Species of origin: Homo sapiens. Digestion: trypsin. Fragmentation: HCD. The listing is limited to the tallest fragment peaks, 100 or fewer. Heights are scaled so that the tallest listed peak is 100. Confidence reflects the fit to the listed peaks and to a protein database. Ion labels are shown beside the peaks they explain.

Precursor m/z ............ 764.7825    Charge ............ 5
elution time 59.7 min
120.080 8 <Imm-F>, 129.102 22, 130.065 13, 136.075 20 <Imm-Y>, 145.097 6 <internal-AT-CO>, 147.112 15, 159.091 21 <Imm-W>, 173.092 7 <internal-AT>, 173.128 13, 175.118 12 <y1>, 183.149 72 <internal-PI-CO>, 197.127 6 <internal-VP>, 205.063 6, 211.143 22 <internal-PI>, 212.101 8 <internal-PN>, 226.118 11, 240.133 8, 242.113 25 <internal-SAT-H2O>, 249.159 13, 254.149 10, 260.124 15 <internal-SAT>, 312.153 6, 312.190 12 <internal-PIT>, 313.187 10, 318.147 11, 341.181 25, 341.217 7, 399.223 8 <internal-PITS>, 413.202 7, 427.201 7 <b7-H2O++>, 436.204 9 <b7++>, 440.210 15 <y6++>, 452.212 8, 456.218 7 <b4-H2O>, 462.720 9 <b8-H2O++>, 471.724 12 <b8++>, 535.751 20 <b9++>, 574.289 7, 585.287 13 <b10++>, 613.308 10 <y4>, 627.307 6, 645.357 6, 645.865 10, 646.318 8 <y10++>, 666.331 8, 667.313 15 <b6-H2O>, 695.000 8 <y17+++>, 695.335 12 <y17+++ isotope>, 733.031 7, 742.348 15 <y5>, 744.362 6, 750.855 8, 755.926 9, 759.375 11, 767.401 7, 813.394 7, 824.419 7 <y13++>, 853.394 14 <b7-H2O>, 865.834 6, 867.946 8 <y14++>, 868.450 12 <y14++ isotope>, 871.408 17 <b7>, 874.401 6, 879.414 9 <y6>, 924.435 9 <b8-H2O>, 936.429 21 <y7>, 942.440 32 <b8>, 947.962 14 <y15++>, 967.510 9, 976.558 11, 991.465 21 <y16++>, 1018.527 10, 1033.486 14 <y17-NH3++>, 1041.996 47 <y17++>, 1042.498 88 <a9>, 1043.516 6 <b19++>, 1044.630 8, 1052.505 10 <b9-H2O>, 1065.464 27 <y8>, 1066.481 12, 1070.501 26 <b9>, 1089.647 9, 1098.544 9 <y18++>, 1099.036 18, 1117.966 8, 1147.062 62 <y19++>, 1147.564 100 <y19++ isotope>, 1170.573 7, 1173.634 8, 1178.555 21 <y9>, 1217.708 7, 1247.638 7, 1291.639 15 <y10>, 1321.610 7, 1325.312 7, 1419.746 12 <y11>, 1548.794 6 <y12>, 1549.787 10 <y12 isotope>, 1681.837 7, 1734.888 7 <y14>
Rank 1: ETSRPNWAQVSATVPITSC[+57.0215]SVEKLIEGHEYQFR [0.99]
Molecular formula: C167H259N47O54S
Theoretical neutral mass: 3818.8686 Da
Backbone bonds with an ion: 21 of 32
Species: Homo sapiens
Observed mass: 3818.876 Da
Order not shown by the fragments: E1-W7, S11-V14, Y30-F32